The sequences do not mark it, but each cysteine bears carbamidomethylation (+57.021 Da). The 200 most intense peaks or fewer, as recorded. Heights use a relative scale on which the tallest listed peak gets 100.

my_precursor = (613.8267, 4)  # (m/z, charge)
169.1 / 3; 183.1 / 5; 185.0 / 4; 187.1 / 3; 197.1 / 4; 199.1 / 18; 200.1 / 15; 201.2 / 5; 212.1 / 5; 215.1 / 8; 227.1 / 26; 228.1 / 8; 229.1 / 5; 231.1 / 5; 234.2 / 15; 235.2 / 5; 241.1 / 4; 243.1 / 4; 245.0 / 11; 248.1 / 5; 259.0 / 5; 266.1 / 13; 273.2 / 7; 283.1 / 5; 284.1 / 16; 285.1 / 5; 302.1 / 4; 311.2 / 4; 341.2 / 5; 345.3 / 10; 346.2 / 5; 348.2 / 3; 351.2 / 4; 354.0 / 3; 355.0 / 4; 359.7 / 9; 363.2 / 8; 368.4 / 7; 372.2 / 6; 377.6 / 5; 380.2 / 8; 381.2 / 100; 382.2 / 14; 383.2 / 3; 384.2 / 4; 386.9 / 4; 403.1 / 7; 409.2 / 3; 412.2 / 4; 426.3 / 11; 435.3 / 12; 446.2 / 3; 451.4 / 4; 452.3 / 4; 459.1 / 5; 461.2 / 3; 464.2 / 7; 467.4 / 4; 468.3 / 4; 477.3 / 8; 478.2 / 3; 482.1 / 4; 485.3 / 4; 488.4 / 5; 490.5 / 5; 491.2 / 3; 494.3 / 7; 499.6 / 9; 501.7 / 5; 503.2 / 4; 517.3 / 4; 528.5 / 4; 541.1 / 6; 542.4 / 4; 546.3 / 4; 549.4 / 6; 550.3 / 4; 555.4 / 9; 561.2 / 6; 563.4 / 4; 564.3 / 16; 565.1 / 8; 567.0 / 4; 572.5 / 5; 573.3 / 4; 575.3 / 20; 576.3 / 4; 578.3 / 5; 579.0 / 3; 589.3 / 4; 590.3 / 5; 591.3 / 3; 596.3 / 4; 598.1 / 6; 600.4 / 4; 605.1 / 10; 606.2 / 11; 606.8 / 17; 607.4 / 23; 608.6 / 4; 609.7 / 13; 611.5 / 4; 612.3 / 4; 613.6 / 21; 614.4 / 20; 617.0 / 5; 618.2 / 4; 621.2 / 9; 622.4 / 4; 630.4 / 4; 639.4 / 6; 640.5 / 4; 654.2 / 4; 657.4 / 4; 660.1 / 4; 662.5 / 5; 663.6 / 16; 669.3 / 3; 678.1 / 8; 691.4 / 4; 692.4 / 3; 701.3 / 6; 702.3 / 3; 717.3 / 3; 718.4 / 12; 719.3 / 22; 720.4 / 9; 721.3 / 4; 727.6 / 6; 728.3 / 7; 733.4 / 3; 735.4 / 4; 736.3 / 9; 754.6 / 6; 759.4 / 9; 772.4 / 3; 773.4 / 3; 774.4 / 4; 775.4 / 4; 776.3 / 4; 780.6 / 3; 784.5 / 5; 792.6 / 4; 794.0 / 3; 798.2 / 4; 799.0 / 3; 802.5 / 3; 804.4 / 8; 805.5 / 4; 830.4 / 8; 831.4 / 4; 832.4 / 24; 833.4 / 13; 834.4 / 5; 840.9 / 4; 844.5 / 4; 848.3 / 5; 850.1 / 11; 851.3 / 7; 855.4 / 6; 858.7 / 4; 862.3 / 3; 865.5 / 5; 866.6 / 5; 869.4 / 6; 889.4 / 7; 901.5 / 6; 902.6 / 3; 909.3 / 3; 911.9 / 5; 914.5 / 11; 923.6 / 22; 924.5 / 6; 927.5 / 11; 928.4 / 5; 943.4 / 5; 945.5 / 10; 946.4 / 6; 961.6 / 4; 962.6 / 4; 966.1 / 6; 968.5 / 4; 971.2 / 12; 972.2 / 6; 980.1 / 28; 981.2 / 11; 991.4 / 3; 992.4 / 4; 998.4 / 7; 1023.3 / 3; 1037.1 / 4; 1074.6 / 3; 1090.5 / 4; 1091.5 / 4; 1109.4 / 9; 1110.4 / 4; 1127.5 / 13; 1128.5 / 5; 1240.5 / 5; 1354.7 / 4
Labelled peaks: 284.1 -> y2+ +EK[+8.0142], 381.2 -> y3+ +P, 494.3 -> y4+ +I, 607.4 -> y5+ +L, 736.3 -> y6+ +E, 865.5 -> y7+ +E, 606.8 -> y11++, 663.6 -> y12++ +I, 273.2 -> b2+ +K[+8.0142]K[+8.0142], 409.2 -> b3+ +K[+8.0142], 639.4 -> b5+ +DD, 869.4 -> b7+ +DD, 435.3 -> b7++, 998.4 -> b8+ +E, 499.6 -> b8++, 1127.5 -> b9+ +E, 564.3 -> b9++, 621.2 -> b10++ +I, 1354.7 -> b12+ +GG, 923.6 -> b16++, 980.1 -> b17++ +L, 266.1 -> y2-H2O+, 477.3 -> y4-NH3+, 1109.4 -> b9-H2O+, 914.5 -> b16-H2O++, 971.2 -> b17-H2O++, 850.1 -> y15++ or b15-H2O++, 609.7 -> parent-H2O++++, 382.2 -> y3+ isotope, 478.2 -> y4-NH3+ isotope, 608.6 -> y5+ isotope, 1110.4 -> b9-H2O+ isotope, 1128.5 -> b9+ isotope
Sequences that fit:
1) K[+8.0142]K[+8.0142]K[+8.0142]DDDDEEIGGPK[+8.0142]EELIPEK[+8.0142] (99%)
Modified residues: a heavy SILAC label on K1, a heavy SILAC label on K2, a heavy SILAC label on K3, a heavy SILAC label on K14 and a heavy SILAC label on K21
Chemical formula: C73[13C]30H170N16[15N]10O40
Precursor mass error: -0.0 ppm
Share of listed intensity explained: 31%
Backbone bonds with an ion: 14 of 20
Taxon: Homo sapiens

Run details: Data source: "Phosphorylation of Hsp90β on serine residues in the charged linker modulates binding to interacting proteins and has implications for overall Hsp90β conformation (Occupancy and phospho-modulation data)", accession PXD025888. Species of origin: Homo sapiens. Spectrometer: Orbitrap Fusion. Fragments were measured at unit resolution, so match them within 0.5 m/z.